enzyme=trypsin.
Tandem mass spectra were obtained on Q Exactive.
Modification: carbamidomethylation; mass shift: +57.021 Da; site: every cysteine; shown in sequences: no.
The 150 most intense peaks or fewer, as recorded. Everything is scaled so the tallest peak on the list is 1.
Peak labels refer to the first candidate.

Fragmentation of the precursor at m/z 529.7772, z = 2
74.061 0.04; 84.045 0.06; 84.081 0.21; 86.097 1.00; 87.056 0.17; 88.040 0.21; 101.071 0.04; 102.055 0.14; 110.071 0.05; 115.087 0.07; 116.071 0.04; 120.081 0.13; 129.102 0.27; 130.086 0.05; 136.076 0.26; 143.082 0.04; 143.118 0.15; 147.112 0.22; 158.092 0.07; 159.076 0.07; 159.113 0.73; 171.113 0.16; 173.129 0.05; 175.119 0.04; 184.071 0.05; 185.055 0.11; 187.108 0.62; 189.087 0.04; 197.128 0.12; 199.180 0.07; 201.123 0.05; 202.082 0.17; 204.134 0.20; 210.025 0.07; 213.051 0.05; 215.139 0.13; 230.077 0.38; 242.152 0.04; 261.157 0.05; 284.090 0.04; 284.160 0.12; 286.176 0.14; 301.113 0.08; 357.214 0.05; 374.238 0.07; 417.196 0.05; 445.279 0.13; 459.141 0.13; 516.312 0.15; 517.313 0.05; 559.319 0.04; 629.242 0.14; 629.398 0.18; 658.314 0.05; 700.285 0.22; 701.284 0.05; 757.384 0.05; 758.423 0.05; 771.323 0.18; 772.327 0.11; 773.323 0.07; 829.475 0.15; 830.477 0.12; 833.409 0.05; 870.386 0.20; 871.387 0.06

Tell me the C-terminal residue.
That is lysine (K).

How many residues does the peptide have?
The peptide is 11 residues long.

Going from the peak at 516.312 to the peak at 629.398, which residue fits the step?
That is a gap of 113.086, so it matches leucine or isoleucine (L/I) (residue mass 113.084).

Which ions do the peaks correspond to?
y(1) +K 147.11 | y(2) +G 204.13 | y(4) +GL 374.24 | y(5) +A 445.28 | y(6) +A 516.31 | y(7) +L 629.40 | y(9) +AE 829.48 | b(2) +ND 230.08 | b(3) +A 301.11 | y(1)-H2O 129.10 | y(1)-NH3 130.09 | y(2)-NH3 187.11 | y(4)-NH3 357.21 | b(2)-NH3 213.05 | b(3)-NH3 284.09 | a(1) 87.06 | a(2) 202.08 | AA-CO internal 115.09 | AA internal 143.08 | GL-CO internal 143.12 | GL internal 171.11 | E-H2O immonium 84.05 | K-NH3 immonium 84.08 | L/I immonium 86.10 | D immonium 88.04 | E immonium 102.06 | y(6) 13C 517.31 | y(9) 13C 830.48

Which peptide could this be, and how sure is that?
NDAELAAGLGK, 99%

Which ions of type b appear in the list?
b2 and b3.

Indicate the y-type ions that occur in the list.
y1, y2, y4, y5, y6, y7 and y9.